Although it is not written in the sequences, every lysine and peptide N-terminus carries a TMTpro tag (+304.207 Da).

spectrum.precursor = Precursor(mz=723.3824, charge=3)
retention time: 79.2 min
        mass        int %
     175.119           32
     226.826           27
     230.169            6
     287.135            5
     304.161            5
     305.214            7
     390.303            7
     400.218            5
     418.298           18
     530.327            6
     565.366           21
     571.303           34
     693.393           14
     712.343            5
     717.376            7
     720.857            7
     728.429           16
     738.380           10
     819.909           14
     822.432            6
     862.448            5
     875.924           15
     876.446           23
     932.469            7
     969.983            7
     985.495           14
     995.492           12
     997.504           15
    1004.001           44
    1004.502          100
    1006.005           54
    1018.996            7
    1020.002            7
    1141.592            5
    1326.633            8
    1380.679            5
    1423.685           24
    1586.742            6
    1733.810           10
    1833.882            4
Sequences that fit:
- IFYPSDRYEYLLER 0.85
- IFYPSDRYEYLIER 0.15
Modified residues: only the fixed ones; Elemental formula: C96[13C]7H151N21[15N]2O28; Calculated mass: 2167.1274 Da; Mass error: -1.0 ppm; Explained intensity: 54%; Bond coverage: 11 of 13; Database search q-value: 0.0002; From protein: Putative glutamate--cysteine ligase 2 (Bd2263, Q6MKW4)
Identified fragments (best match):
175.119	y1
287.135	y2-NH3
304.161	y2
305.214	cleaved tag
390.303	a1
400.218	y3-NH3
418.298	b1
530.327	y4
565.366	b2
571.303	y8^2+
693.393	y5
712.343	y11-NH3^2+
717.376	p-H2O^3+
720.857	y11^2+
728.429	b3
738.380	b9^2+
819.909	b10^2+
822.432	y6
875.924	y13^2+
876.446	b11^2+
985.495	y7
997.504	b13^2+
1141.592	y8
1326.633	y10-NH3
1423.685	y11-NH3
1586.742	y12-NH3
1733.810	y13-NH3

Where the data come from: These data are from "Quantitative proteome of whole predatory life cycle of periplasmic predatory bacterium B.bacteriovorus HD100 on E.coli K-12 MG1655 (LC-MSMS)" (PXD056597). The sample is from Bdellovibrio bacteriovorus HD100. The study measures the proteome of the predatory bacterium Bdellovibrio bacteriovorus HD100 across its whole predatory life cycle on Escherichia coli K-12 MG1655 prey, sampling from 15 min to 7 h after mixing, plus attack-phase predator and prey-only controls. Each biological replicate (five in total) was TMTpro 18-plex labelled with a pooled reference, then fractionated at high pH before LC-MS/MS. Sample conditions: strain: HD100 and K-12 MG1655; material: cell pellet; genotype: wild type; medium: Ca/HEPES buffer. The enzyme used for digestion was trypsin. What were the spectra measured on? Orbitrap Fusion Lumos.